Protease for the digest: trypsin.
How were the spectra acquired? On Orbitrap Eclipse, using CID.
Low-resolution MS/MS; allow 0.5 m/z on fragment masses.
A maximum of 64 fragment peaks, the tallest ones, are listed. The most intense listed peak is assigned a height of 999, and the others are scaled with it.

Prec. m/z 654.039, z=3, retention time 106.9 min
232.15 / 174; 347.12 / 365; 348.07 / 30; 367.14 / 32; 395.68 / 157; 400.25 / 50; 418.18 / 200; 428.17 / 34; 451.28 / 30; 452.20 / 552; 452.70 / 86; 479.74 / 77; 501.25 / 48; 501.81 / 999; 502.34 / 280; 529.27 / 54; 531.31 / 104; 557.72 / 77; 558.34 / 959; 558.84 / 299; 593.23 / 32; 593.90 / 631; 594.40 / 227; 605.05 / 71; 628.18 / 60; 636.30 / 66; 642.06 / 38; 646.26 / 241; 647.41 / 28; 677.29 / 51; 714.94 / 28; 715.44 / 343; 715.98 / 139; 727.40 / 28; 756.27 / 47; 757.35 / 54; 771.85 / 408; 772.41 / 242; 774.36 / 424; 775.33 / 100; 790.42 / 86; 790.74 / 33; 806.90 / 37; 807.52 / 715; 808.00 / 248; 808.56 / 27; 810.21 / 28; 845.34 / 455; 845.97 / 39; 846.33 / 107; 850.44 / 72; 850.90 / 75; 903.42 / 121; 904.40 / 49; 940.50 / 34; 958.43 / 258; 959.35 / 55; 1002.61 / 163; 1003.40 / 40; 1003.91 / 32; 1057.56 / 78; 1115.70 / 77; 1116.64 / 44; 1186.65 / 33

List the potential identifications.
[TMTpro]-ATAELLVIAQDLADGR
Probability correct: 0.99

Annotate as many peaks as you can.
y2+ at 232.15, y3+ at 347.12, b5++ at 395.68, y4-H2O+ at 400.25, y4+ at 418.18, b6++ at 452.20, y9++ at 479.74, b7++ at 501.81, y10++ at 529.27, y5+ at 531.31, b8++ at 558.34, b9++ at 593.90, y6-H2O+ at 628.18, y6+ at 646.26, y6+ 13C at 647.41, b4+ at 677.29, b11++ at 715.44, y7-H2O+ at 756.27, y7-NH3+ at 757.35, b12++ at 771.85, y7+ at 774.36, y7+ 13C at 775.33, b5+ at 790.42, b13++ at 807.52, y8+ at 845.34, b6+ at 903.42, b6+ 13C at 904.40, y9-H2O+ at 940.50, y9+ at 958.43, y9+ 13C at 959.35, b7+ at 1002.61, y10+ at 1057.56, b8+ at 1115.70, b8+ 13C at 1116.64, b9+ at 1186.65

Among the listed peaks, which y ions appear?
y2, y3, y4, y5, y6, y7, y8, y9 and y10.

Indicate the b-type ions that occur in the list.
b4, b5, b6, b7, b8, b9, b11, b12 and b13.